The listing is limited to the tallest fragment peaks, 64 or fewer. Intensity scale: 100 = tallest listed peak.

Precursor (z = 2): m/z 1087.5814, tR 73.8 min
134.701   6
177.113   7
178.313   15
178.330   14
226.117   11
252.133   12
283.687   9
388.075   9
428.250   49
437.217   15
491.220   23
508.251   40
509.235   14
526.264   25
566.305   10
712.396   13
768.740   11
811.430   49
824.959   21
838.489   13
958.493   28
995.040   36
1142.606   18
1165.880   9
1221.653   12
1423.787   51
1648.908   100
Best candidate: ANPATAPQPALALFPSAQPPSK (prob. 90%)
Chemical formula: C99H156N26O29
Theoretical neutral mass: 2173.1532 Da
Error: -2.3 ppm
Intensity explained: 76%
Bonds covered: 7 of 21
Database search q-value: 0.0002
Species: Rhodotorula toruloides
Observed mass: 2173.148 Da
Order not shown by the fragments: A1-N2, P3-A6, P7-Q8, P9-L11, A12-L13, P15-Q18, P19-K22
Explained peaks: 226.117 is int. PQ, 428.250 is y4+, 437.217 is b5-H2O+, 508.251 is b6-H2O+, 509.235 is b6-NH3+, 526.264 is b6+, 712.396 is y14++, 811.430 is y8+, 824.959 is y16++, 958.493 is y9+, 995.040 is y20++, 1142.606 is y11+, 1423.787 is y14+, 1648.908 is y16+

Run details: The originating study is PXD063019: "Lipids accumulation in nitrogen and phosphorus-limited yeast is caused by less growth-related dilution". Species listed for the study: Yarrowia lipolytica and Rhodotorula toruloides. Proteolysis: trypsin. Which fragmentation method? HCD.